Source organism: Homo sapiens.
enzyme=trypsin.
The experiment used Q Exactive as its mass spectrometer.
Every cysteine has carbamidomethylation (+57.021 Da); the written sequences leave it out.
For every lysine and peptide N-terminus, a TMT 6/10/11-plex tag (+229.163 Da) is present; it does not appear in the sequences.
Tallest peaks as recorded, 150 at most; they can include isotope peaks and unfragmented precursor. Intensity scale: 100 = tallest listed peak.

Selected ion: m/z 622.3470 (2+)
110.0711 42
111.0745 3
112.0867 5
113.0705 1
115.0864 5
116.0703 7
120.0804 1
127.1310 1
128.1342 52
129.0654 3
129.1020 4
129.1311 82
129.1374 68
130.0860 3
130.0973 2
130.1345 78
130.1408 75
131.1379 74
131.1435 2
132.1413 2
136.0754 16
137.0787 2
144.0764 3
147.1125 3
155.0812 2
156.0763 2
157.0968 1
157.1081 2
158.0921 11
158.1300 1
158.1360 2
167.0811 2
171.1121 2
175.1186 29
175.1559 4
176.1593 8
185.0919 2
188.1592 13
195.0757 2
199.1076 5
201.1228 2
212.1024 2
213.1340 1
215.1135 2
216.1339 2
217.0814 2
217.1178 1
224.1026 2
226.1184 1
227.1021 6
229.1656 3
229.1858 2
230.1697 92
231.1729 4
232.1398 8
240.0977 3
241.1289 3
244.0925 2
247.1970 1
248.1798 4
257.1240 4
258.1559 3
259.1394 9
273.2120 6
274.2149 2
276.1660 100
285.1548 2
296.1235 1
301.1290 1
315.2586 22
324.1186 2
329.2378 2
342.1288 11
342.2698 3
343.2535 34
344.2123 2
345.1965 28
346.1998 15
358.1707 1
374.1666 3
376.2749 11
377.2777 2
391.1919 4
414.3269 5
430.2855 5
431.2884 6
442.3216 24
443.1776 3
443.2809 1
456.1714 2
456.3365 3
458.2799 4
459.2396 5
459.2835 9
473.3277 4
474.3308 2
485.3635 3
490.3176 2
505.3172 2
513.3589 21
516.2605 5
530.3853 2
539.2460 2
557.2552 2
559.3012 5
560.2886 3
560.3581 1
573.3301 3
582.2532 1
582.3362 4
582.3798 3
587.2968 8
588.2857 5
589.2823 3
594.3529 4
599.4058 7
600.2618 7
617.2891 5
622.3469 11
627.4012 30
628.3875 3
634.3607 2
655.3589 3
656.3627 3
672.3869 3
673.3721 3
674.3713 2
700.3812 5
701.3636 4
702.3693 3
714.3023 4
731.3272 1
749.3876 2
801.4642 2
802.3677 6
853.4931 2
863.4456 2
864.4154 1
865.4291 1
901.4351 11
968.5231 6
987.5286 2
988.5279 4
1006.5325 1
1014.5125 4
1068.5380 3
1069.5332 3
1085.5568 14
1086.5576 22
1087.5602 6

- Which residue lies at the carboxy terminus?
  R (arginine).

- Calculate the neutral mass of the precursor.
  First m/z − 1.00728, then × 2: 1242.679 Da.

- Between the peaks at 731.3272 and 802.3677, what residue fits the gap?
  Taking the difference yields 71.0405, in agreement with alanine (A), residue mass 71.0371.

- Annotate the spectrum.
  y(1) +R at 175.1186, y(2) +T at 276.1660, y(3) +D at 391.1919, y(5) +PE at 617.2891, y(6) +N at 731.3272, y(7) +A at 802.3677, y(8) +V at 901.4351, b(1) +I at 343.2535, b(2) +V at 442.3216, b(3) +A at 513.3589, b(4) +N at 627.4012, b(6) +PE at 853.4931, b(7) +D at 968.5231, y(1)-H2O at 157.1081, y(1)-NH3 at 158.0921, y(2)-H2O at 258.1559, y(2)-NH3 at 259.1394, y(3)-NH3 at 374.1666, y(5)-NH3 at 600.2618, y(6)-NH3 at 714.3023, a(1) at 315.2586, a(2) at 414.3269, a(3) at 485.3635, a(4) at 599.4058, precursor++ at 622.3469, int(VA) at 171.1121, int(PE-CO) at 199.1076, int(NP) at 212.1024, int(DT) at 217.0814, int(PE) at 227.1021, int(VAN) at 285.1548, int(PED-H2O) at 324.1186, int(PED) at 342.1288, int(PEDT) at 443.1776, int(NPED) at 456.1714, immonium R-NH3 at 112.0867, cleaved tag at 230.1697, reporter ion at 127.1310, reporter ion at 128.1342, reporter ion at 129.1311, reporter ion at 129.1374, reporter ion at 130.1345, reporter ion at 130.1408, reporter ion at 131.1379, reporter ion at 131.1435, reporter ion isotope at 132.1413, cleaved tag isotope at 231.1729

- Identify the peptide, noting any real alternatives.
  IVANPEDTR [almost certain]